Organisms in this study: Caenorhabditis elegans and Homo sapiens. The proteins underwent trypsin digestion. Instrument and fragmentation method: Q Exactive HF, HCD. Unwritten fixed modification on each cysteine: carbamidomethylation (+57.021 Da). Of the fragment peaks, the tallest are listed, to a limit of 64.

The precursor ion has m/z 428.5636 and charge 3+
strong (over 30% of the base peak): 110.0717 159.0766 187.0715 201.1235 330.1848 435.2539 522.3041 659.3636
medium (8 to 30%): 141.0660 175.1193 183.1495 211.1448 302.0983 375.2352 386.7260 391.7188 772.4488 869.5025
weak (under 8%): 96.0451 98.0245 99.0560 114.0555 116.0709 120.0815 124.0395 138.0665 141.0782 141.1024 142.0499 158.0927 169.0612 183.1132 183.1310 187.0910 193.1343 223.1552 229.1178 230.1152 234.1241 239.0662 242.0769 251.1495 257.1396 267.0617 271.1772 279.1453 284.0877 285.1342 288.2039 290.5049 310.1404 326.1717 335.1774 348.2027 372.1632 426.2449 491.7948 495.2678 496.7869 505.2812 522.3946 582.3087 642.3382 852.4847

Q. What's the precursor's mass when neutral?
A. Evaluating 3 × (m/z − 1.00728) gives 1282.669 Da.

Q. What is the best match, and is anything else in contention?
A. {"DADLPLHFSIR": "99%"}

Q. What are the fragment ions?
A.
110.0717: imm(H)
120.0815: imm(F)
158.0927: y1-NH3
159.0766: a2
169.0612: b2-H2O
175.1193: y1
183.1132: internal SI-H2O
183.1495: internal LP-CO
187.0715: b2
201.1235: internal SI
211.1448: internal LP
223.1552: internal LH-CO
229.1178: internal DL
251.1495: internal LH
257.1396: internal HF-CO
271.1772: y2-NH3
284.0877: b3-H2O
285.1342: internal HF
288.2039: y2
302.0983: b3
326.1717: internal DLP
330.1848: y5(2+)
348.2027: internal PLH
375.2352: y3
386.7260: y6(2+)
426.2449: y7-H2O(2+)
435.2539: y7(2+)
491.7948: y8(2+)
505.2812: y4-NH3
522.3041: y4
642.3382: y5-NH3
659.3636: y5
772.4488: y6
869.5025: y7

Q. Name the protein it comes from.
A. Galectin (lec-5, G5EFI4, Caenorhabditis elegans), residues 80 to 90.

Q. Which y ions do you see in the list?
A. y1, y2, y3, y4, y5, y6, y7 and y8.